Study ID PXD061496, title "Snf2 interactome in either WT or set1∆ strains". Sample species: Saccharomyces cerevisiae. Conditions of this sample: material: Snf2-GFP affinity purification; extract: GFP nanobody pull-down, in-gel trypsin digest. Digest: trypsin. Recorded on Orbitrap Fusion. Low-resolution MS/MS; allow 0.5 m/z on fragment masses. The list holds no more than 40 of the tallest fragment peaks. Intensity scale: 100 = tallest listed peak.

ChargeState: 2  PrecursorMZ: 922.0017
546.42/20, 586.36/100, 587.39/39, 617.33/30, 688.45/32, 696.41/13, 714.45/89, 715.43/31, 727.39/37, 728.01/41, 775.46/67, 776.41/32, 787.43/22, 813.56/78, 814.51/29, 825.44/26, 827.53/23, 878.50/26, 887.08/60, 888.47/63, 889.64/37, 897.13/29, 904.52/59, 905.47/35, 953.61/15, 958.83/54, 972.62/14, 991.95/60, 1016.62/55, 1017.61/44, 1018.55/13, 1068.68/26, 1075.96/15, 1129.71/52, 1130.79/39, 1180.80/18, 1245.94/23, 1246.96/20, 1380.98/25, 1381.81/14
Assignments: y4 (546.42); y5 (617.33); y6 (688.45); b6-H2O (696.41); b6 (714.45); b6 13C (715.43); y13²⁺ (727.39); y7 (775.46); y7 13C (776.41); b7 (827.53); y8 (888.47); y8 13C (889.64); y9 (1016.62); y9 13C (1017.61); b9 (1068.68); y10 (1129.71); y10 13C (1130.79)
Best candidate: [Formyl]-IFTPNLLQISAAELER
Estimated probability: 0.55
Runners-up: IFT[Formyl]PNLLQISAAELER, probability 0.35
Same sequence; the site is what is uncertain.
Protein's organism: Saccharomyces cerevisiae